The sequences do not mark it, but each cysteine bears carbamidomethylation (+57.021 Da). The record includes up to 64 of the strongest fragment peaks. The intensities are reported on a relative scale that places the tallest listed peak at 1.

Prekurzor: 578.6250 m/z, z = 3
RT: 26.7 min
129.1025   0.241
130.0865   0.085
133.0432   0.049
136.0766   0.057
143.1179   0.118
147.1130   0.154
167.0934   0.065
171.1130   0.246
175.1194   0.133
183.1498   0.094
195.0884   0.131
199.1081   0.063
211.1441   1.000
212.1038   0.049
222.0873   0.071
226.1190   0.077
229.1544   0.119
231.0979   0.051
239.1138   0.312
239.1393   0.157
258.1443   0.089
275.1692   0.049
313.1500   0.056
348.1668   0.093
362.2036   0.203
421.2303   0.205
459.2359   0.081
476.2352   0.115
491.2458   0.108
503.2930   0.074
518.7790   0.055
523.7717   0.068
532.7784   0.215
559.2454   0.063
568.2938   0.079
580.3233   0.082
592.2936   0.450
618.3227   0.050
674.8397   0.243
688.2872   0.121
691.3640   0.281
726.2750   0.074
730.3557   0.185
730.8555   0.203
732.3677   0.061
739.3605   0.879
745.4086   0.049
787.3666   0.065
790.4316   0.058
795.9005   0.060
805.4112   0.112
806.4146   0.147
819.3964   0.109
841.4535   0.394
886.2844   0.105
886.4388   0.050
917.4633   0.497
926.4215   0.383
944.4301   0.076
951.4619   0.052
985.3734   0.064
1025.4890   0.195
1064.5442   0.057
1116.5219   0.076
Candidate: (ac)-TIETRDGEVVTESQK - 90%
Modified residues: acetylation on the N-terminus
Molecular formula: C71H120N20O30
Observed mass: 1732.853 Da
Order taken from the database: T4-E8
Ions assigned: 129.1025 y(1)-H2O | 130.0865 y(1)-NH3 | 147.1130 y(1) | 229.1544 a(2) | 239.1393 b(2)-H2O | 258.1443 y(2)-NH3 | 275.1692 y(2) | 362.2036 y(3) | 491.2458 y(4) | 592.2936 y(5) | 674.8397 y(12)++ | 691.3640 y(6) | 730.3557 b(13)++ | 730.8555 b(13)++ M+1 | 739.3605 y(13)++ | 790.4316 y(7) | 795.9005 y(14)++ | 926.4215 b(8)-H2O | 944.4301 b(8) | 1025.4890 b(9)-H2O

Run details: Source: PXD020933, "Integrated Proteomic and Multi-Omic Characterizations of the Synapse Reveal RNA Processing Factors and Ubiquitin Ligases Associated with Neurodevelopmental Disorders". The study's record names Homo sapiens and Mus musculus. Experimental condition: strain: hiPSC-derived induced neurons; material: induced neurons; time: 3 weeks; extract: postsynaptic density fraction. Protease used: trypsin. Instrument used: Q Exactive. Fragmentation used: HCD.